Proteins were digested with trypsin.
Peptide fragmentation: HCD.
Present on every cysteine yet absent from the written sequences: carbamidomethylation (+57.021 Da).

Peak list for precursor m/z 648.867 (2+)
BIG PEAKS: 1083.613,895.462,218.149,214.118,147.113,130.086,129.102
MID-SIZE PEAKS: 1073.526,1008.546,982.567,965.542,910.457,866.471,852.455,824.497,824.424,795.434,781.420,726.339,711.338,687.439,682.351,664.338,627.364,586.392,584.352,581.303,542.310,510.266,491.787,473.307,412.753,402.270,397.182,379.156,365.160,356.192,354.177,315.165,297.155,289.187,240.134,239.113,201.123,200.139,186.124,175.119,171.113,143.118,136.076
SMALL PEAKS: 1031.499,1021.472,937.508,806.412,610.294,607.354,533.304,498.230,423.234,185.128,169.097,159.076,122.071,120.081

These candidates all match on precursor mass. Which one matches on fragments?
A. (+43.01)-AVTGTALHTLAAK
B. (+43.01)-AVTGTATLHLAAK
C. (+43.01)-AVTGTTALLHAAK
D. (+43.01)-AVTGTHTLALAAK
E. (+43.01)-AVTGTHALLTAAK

Result: D, (+43.01)-AVTGTHTLALAAK.

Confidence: 0.99
Peak labels: {"147.11": "y1", "218.15": "y2", "289.19": "y3", "402.27": "y4", "473.31": "y5", "586.39": "y6", "687.44": "y7", "824.50": "y8", "412.75": "y8++", "982.57": "y10", "491.79": "y10++", "1083.61": "y11", "542.31": "y11++", "214.12": "b2", "315.17": "b3", "610.29": "b6", "711.34": "b7", "824.42": "b8", "895.46": "b9", "1008.55": "b10", "129.10": "y1-H2O", "130.09": "y1-NH3", "200.14": "y2-H2O", "201.12": "y2-NH3", "965.54": "y10-NH3", "533.30": "y11-H2O++", "297.16": "b3-H2O", "354.18": "b4-H2O", "806.41": "b8-H2O", "186.12": "a2", "159.08": "int(TG)", "185.13": "int(LA)", "239.11": "int(TH)", "397.18": "int(TGTH)", "423.23": "int(HTLA)"}